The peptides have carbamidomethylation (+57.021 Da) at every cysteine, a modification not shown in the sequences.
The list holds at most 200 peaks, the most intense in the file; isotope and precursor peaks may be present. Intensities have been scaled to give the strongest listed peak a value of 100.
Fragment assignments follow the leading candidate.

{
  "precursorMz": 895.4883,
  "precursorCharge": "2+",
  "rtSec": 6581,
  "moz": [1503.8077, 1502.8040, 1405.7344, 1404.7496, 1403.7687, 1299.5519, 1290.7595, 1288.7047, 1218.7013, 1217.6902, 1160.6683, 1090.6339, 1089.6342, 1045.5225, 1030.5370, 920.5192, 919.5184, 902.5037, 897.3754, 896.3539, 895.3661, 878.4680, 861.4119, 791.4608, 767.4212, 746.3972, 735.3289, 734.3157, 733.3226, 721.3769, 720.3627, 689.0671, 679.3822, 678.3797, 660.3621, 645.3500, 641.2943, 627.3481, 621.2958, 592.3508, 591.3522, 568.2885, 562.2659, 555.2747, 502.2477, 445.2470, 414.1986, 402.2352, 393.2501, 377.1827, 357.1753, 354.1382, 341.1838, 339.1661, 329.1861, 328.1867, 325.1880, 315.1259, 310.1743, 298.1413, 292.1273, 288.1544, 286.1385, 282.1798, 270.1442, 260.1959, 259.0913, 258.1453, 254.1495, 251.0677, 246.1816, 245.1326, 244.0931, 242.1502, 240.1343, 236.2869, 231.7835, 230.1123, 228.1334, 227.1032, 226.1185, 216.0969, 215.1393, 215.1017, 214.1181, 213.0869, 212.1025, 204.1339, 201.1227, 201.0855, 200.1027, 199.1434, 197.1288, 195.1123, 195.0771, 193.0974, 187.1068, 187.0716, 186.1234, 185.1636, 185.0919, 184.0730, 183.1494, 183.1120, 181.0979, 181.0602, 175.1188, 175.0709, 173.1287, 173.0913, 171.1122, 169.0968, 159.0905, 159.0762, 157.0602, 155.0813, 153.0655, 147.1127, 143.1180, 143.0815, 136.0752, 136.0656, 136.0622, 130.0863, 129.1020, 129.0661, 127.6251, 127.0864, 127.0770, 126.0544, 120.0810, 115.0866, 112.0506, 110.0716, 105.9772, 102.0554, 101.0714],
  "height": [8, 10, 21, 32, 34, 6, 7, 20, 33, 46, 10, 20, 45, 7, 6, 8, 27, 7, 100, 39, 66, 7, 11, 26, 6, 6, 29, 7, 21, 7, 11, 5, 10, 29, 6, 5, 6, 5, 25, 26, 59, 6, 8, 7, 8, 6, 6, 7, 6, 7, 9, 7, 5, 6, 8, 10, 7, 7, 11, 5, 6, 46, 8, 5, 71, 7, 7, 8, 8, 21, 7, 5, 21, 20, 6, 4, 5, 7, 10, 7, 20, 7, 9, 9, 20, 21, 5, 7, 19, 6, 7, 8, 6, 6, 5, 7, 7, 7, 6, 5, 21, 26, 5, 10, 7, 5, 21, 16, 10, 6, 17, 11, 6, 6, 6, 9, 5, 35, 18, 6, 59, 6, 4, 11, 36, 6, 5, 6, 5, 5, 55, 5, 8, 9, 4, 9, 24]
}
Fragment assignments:
y1+: 147.1127
y2+: 246.1816
y3+: 393.2501
y5+: 591.3522
y6+: 678.3797
y7+: 791.4608
y8+: 919.5184
y10+: 1089.6342
y11+: 1160.6683
y12+: 1217.6902
y13+: 1288.7047
y14+: 1403.7687
y15+: 1502.8040
b2+: 175.0709
b3+: 288.1544
b5+: 502.2477
y1-H2O+: 129.1020
y1-NH3+: 130.0863
y6-H2O+: 660.3621
y8-NH3+: 902.5037
b2-H2O+: 157.0602
b3-H2O+: 270.1442
b6-H2O+: 555.2747
internal AGA: 200.1027
internal AGI: 242.1502
internal DAG: 244.0931
internal VDA: 286.1385
internal IVD: 328.1867
internal PTFV: 445.2470
imm Q: 101.0714
imm F: 120.0810
y5+ isotope: 592.3508
y6+ isotope: 679.3822
y8+ isotope: 920.5192
y10+ isotope: 1090.6339
y12+ isotope: 1218.7013
y15+ isotope: 1503.8077
Peptide call: SSIVDAGAGIQLSPTFVK
Confidence: 99%
Modified residues: none; Theoretical neutral mass: 1788.9622 Da; Mass error: -0.1 ppm; Matched intensity: 42%; Protein match: Glyceraldehyde-3-phosphate dehydrogenase (D9Q98_003524, A0A9D4TSS6); Organism: Chlorella vulgaris; Neutral mass: 1788.962 Da

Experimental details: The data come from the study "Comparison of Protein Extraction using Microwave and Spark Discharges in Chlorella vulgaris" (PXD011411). The biological source of the sample is Chlorella vulgaris. Recorded for this sample: material: whole cells; treatment: spark discharge; extract: pellet; time: directly processed. The protein sample was treated with trypsin for digestion. Tandem mass spectra were obtained on Q Exactive by means of HCD fragmentation.